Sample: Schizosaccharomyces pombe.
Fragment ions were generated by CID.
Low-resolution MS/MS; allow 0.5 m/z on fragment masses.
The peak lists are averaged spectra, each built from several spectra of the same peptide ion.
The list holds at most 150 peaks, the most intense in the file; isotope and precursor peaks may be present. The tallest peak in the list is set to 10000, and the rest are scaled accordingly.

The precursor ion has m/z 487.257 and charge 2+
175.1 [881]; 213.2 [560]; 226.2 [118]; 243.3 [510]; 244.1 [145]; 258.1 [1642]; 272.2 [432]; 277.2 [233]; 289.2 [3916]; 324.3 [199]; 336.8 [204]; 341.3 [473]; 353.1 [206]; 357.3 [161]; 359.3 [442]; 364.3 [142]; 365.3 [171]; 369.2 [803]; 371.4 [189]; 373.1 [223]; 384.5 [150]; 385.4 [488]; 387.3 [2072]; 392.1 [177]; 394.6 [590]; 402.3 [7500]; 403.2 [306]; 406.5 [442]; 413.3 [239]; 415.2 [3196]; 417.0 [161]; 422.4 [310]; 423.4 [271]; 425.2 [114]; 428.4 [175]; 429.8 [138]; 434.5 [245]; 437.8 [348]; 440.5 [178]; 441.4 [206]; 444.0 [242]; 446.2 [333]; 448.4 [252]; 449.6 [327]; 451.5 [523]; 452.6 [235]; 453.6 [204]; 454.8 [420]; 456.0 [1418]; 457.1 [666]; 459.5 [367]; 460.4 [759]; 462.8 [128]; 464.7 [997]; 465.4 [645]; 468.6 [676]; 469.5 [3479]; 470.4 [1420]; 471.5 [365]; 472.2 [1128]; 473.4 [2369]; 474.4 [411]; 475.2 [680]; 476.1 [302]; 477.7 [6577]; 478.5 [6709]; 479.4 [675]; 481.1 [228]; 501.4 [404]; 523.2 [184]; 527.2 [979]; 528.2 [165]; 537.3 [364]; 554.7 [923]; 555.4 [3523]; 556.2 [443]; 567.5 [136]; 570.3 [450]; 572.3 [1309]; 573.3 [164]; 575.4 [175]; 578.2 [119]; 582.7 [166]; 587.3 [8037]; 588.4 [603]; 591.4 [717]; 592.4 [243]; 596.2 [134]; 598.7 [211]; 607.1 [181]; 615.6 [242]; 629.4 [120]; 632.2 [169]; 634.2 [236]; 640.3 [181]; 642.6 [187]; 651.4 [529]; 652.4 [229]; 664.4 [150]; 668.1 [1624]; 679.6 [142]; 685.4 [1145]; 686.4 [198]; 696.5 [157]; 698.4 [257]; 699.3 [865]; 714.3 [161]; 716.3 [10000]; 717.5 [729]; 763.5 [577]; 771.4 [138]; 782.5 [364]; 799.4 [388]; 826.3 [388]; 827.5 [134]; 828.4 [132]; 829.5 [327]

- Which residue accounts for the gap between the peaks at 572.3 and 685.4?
  The spacing of 113.1 matches leucine or isoleucine (L/I), whose residue mass is 113.1.

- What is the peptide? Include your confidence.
  SGIENAINR - confident, 99%

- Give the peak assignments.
  175.1 y1, 289.2 y2, 402.3 y3, 473.4 y4, 587.3 y5, 716.3 y6, 829.5 y7, 415.2 y7²⁺, 258.1 b3, 387.3 b4, 501.4 b5, 572.3 b6, 685.4 b7, 799.4 b8, 272.2 y2-NH3, 698.4 y6-H2O, 699.3 y6-NH3, 369.2 b4-H2O, 782.5 b8-NH3, 478.5 p-H2O²⁺, 403.2 y3 isotope, 474.4 y4 isotope, 573.3 b6 isotope, 588.4 y5 isotope, 686.4 b7 isotope

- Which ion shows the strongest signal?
  The peak at m/z 716.3 comes from y6, that is, the last 6 residues (ENAINR), charge 1+.

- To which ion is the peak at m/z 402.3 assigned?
  m/z 402.3 is identified as y3, representing the last 3 residues (INR), charge 1+.